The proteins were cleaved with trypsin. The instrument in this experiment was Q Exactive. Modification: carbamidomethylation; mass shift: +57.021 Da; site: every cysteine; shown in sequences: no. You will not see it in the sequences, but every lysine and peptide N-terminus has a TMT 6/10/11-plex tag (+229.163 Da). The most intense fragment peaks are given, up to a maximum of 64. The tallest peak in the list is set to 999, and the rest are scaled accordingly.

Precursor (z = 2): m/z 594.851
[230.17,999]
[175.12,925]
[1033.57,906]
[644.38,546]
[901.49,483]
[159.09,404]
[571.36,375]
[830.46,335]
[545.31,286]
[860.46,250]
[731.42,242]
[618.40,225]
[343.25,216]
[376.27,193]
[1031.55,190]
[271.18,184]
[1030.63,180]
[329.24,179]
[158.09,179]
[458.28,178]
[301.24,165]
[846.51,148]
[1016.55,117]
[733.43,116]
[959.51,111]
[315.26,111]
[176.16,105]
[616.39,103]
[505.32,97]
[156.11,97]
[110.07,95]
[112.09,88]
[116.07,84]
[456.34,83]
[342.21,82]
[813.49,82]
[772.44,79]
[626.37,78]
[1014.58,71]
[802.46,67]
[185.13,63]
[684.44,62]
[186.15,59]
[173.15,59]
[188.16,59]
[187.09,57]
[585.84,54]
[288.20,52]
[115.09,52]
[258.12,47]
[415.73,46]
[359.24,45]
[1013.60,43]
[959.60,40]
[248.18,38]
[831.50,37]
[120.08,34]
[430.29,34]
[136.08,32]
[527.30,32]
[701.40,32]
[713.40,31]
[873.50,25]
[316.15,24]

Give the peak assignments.
175.12 [y1] | 288.20 [y2] | 359.24 [y3] | 731.42 [y6] | 860.46 [y7] | 329.24 [b1] | 458.28 [b2] | 545.31 [b3] | 644.38 [b4] | 830.46 [b5] | 901.49 [b6] | 1014.58 [b7] | 158.09 [y1-NH3] | 271.18 [y2-NH3] | 342.21 [y3-NH3] | 713.40 [y6-H2O] | 527.30 [b3-H2O] | 626.37 [b4-H2O] | 301.24 [a1] | 430.29 [a2] | 616.39 [a4] | 802.46 [a5] | 873.50 [a6] | 585.84 [p-H2O++] | 185.13 [internal AL] | 258.12 [internal WA] | 316.15 [internal ESV] | 112.09 [imm. R-NH3] | 159.09 [imm. W] | 230.17 [whole tag]

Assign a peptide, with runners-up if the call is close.
VESVWALR
Chance of being right: 99%

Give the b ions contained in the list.
b1, b2, b3, b4, b5, b6 and b7.